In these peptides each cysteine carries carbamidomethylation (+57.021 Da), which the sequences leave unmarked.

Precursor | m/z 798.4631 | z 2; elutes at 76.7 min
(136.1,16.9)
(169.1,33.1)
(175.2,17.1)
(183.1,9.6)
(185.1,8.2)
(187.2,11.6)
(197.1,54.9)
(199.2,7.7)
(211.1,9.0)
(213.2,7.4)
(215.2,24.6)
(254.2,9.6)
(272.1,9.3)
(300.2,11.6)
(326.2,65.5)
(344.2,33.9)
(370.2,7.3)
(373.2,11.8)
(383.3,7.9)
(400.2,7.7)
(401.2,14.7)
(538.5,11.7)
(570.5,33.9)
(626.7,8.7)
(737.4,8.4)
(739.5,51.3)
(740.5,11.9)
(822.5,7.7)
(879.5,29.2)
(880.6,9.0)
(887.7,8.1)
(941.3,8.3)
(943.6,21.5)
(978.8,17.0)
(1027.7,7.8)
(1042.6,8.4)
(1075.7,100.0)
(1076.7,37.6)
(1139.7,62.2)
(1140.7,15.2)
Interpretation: LTELPVGM[Oxidation]PVAVVVR
Certainty: 0.99
Next best: none
PTMs: oxidation on M8 | Formula: C72H126N18O20S | Matched intensity: 51% | Cleavages seen: 8 of 14 | Protein's organism: Mycolicibacterium smegmatis | Neutral mass: 1594.912 Da | Order not shown by the fragments: L1-T2, G7-M8, P9-V12
Assigned peaks: 326.2 b_3-H2O, 1139.7 y_11, 197.1 b_2-H2O, 739.5 y_7, 344.2 b_3, 570.5 y_11^2+, 215.2 b_2, 943.6 y_9, 175.2 y_1, 1140.7 y_11 iso1, 740.5 y_7 iso1, 373.2 y_3, 187.2 a_2, 1042.6 y_10, 370.2 y_7^2+

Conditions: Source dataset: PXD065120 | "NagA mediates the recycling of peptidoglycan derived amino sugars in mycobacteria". This one is from Mycolicibacterium smegmatis. Experimental condition: material: whole cells; medium: Middlebrook 7H9; time: mid-exponential phase (OD600 0.8); genotype: wild type. Peptides were produced with trypsin as the protease. Spectrometer: Orbitrap Fusion. The fragment scans are low resolution (about ±0.5 m/z).